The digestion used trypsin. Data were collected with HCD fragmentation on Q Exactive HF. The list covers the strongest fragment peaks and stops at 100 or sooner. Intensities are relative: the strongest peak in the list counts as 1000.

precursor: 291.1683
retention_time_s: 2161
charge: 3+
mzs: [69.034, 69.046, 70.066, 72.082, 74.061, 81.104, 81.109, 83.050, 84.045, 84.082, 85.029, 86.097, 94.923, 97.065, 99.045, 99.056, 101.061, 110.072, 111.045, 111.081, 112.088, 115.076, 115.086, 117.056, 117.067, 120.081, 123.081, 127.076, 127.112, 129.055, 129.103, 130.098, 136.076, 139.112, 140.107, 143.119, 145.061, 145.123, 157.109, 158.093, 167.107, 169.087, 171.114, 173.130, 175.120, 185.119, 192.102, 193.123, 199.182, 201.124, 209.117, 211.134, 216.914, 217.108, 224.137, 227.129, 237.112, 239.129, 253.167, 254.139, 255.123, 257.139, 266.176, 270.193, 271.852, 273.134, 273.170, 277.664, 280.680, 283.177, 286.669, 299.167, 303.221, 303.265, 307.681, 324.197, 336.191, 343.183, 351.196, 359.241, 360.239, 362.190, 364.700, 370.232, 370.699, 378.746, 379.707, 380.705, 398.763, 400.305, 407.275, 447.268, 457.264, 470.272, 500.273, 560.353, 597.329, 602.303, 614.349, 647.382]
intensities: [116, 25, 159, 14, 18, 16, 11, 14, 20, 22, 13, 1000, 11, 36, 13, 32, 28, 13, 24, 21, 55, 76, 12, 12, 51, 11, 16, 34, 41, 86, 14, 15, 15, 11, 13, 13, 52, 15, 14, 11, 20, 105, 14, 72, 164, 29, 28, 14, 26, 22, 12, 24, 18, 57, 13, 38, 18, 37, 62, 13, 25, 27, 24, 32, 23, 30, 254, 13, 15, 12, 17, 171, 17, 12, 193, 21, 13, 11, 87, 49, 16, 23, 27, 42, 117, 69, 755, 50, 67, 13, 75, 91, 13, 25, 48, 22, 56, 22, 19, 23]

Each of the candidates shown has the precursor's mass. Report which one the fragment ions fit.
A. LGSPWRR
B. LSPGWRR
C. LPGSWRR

It's A: LGSPWRR. Matched b and y ion counts: 6 for A, 4 for B and 2 for C.

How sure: 85%
Explained peaks: 86.097 (Imm-L/I) | 379.707 (y6(2+)) | 307.681 (y4(2+)) | 299.167 (y4-NH3(2+)) | 175.120 (y1) | 70.066 (Imm-P) | 370.699 (y6-H2O(2+)) | 351.196 (y5(2+)) | 597.329 (y4-NH3) | 112.088 (Imm-R-NH3) | 145.061 (GS internal) | 117.067 (GS-CO internal) | 500.273 (y3-NH3) | 614.349 (y4) | 171.114 (b2) | 157.109 (y1-H2O) | 143.119 (a2) | 158.093 (y1-NH3)
Probably co-isolated: LLSISGKR, 3+, precursor 291.85. Ions: 360.239 (y3) | 447.268 (y4) | 560.353 (y5) | 647.382 (y6)